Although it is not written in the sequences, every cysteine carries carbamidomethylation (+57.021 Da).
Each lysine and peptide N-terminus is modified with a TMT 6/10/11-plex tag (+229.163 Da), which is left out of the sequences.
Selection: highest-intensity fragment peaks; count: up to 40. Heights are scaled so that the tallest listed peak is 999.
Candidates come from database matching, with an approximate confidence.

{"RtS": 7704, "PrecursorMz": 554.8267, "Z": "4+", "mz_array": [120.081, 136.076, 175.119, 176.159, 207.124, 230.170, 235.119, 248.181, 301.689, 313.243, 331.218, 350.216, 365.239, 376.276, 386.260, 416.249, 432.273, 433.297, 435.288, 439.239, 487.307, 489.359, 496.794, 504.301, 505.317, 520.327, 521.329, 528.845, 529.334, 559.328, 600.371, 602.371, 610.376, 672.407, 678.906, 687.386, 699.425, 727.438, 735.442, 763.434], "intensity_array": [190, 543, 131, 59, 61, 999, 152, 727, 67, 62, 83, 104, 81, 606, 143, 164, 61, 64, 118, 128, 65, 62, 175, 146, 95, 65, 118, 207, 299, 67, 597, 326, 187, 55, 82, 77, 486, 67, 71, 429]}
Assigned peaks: [(136.08, "imm. Y"), (207.12, "int(PH-CO)"), (230.17, "intact tag"), (235.12, "int(PH)"), (301.69, "y3++"), (350.22, "y4++"), (376.28, "y1"), (416.25, "b1"), (487.31, "y2-H2O"), (505.32, "y2"), (520.33, "y5-NH3++"), (521.33, "int(YK)"), (528.85, "y5++"), (529.33, "b2"), (600.37, "b3"), (602.37, "y3"), (610.38, "y6++"), (678.91, "y7++"), (699.43, "y4"), (727.44, "y8++"), (735.44, "a4"), (763.43, "b4")]
Peptide matches:
  WLAYPHYKPPEK (0.99)
PTMs: only the fixed ones; Formula: C100[13C]12H165N20[15N]3O23; Share of listed intensity explained: 70%; Bonds covered: 11 of 11; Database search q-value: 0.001; Source protein: Prenylcysteine oxidase 1 (PCYOX1, Q9UHG3); Protein positions: 433-444; Neutral mass: 2215.278 Da; Cleavage: one end was not made by the enzyme

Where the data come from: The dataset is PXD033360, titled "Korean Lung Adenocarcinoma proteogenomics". Taxonomy: Homo sapiens. Protein cleavage by trypsin. The peptide ions were fragmented by HCD; the mass spectrometer was Q Exactive.